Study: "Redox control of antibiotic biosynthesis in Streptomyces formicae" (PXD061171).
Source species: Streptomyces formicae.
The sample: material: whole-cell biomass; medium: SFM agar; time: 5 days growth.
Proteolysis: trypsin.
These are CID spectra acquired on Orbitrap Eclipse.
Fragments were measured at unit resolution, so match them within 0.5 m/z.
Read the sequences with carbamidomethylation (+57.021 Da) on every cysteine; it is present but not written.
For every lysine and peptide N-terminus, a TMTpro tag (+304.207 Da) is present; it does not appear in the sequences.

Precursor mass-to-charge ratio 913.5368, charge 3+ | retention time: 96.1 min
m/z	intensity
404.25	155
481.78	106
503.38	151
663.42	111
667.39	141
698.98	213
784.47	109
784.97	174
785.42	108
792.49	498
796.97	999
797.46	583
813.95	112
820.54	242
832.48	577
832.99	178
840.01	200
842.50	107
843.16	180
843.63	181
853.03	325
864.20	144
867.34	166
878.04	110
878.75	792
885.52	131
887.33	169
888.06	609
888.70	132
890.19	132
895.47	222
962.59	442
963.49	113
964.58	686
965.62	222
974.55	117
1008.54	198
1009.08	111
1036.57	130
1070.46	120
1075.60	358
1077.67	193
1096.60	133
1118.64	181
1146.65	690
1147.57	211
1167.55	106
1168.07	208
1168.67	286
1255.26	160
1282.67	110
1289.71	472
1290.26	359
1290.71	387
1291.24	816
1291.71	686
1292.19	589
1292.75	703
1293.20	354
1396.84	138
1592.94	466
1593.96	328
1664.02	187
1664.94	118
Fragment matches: 667.39 -> y5, 964.58 -> y8 +PAE, 1396.84 -> y9 +K, 698.98 -> y9++, 1592.94 -> y11 +PV, 796.97 -> y11++, 1664.02 -> y12 +A, 832.48 -> y12++, 974.55 -> y15++ +IGI, 1168.07 -> y18++ +VCE, 503.38 -> b2 +VV, 663.42 -> b3 +C, 792.49 -> b4 +E, 962.59 -> b6 +IG, 481.78 -> b6++, 1075.60 -> b7 +I, 1146.65 -> b8 +A, 888.06 -> b11++ +PVK, 1036.57 -> b14++ +PAE, 1282.67 -> b18++, 404.25 -> b1 or y3-NH3, 1118.64 -> y17++ or a8, 963.49 -> b6 iso1, 965.62 -> y8 iso1, 1147.57 -> b8 iso1, 1593.96 -> y11 iso1, 1664.94 -> y12 iso1
Possible sequences:
#1 VVCEIGIAPVKPAEFVVFR: 0.99
PTMs: only the fixed ones; Calculated monoisotopic mass: 2737.5850 Da; Share of listed intensity explained: 45%; Bond coverage: 11 of 18; Source protein: Phage tail sheath protein FI (KY5_5461c, A0A291QFI6); Residues: 498-516; Precursor neutral mass: 2737.589 Da